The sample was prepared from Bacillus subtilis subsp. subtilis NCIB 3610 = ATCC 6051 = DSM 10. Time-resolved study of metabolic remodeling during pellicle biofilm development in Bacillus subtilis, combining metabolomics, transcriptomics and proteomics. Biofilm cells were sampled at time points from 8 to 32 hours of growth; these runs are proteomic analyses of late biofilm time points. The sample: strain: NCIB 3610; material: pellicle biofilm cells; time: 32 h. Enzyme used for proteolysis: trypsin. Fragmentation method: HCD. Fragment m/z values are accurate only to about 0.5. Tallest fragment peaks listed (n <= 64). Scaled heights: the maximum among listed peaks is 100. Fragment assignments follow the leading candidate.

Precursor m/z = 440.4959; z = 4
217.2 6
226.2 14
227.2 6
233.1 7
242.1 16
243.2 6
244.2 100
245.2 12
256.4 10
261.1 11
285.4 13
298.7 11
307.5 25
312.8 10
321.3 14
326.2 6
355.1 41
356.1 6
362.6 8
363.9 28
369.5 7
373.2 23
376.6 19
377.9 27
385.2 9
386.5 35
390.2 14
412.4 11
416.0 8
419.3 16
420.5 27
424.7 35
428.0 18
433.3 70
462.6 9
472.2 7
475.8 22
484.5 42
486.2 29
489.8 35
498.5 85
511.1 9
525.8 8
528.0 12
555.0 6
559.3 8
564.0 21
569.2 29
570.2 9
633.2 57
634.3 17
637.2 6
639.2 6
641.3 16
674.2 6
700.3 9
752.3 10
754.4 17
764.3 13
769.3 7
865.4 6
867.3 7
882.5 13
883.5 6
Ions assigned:
244.2  y2 +PK
373.2  y3 +E
486.2  y4 +I
633.2  y5 +M[+15.9949]
764.3  y6 +M
641.3  b5
321.3  b5(2+)
754.4  b6 +L
377.9  b6(2+)
882.5  b7 +Q
498.5  b8(2+) +L
564.0  b9(2+) +M
637.2  b10(2+) +M[+15.9949]
355.1  y3-H2O
865.4  b7-NH3
634.3  y5 isotope
883.5  b7 isotope
Interpretation: KRNEILQLMM[+15.9949]IEPK [0.95]
Modified residues: oxidation on M10; Chemical formula: C76H135N21O22S2; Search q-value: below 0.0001; Protein: Vegetative protein 296 (sufC, P80866); Neutral mass: 1757.954 Da